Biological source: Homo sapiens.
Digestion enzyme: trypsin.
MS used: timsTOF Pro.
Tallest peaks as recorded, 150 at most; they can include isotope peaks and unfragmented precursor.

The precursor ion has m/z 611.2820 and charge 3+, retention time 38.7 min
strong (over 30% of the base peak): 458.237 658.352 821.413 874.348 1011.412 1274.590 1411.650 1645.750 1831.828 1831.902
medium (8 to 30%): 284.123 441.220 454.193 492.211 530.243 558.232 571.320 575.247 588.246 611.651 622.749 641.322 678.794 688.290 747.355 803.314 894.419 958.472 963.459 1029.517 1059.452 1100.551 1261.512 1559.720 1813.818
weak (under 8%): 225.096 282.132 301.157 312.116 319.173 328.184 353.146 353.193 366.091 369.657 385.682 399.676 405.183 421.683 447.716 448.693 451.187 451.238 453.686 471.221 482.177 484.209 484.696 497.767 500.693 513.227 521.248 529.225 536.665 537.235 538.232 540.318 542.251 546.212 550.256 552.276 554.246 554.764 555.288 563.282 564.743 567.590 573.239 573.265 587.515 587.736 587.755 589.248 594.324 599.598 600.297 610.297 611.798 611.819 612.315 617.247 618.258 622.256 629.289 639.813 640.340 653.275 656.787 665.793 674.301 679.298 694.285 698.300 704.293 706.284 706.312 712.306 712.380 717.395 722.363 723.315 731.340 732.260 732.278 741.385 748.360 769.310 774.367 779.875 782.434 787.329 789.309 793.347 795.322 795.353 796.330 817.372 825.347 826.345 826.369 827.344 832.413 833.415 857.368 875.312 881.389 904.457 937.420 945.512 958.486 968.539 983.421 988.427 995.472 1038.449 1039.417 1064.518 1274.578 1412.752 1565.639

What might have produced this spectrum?
DASFHC(pam)AAHYSLPEGR
Posterior probability: 99%

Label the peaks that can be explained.
y4 (458.237), y5 +L (571.320), y6 +S (658.352), y7 +Y (821.413), y8 +H (958.472), y9 +A (1029.517), y10 +A (1100.551), y11 +C(pam) (1274.590), y12 +H (1411.650), y13²⁺ +F (779.875), y14 +S (1645.750), b5 (558.232), b6 +C(pam) (732.278), b7 +A (803.314), b8 +A (874.348), b9 +H (1011.412), b10²⁺ +Y (587.736), b11 +S (1261.512), y6-H2O (640.340), y6-NH3 (641.322), y8-NH3²⁺ (471.221), y11-NH3²⁺ (629.289), b11-H2O²⁺ (622.256), b12-H2O²⁺ (678.794), a9 (983.421), precursor (1831.828), int. PEG (284.123), int. SFHC(pam) (546.212), b12-H2O²⁺ M+1 (679.298)

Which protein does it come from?
Basal cell adhesion molecule (BCAM, P50895), residues 232 to 247.

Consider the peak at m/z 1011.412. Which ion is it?
Identity of m/z 1011.412: b9 - the first 9 residues (DASFHCAAH), charge 1+.

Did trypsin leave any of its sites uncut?
No, none.

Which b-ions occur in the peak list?
b5, b6, b7, b8, b9, b10 and b11.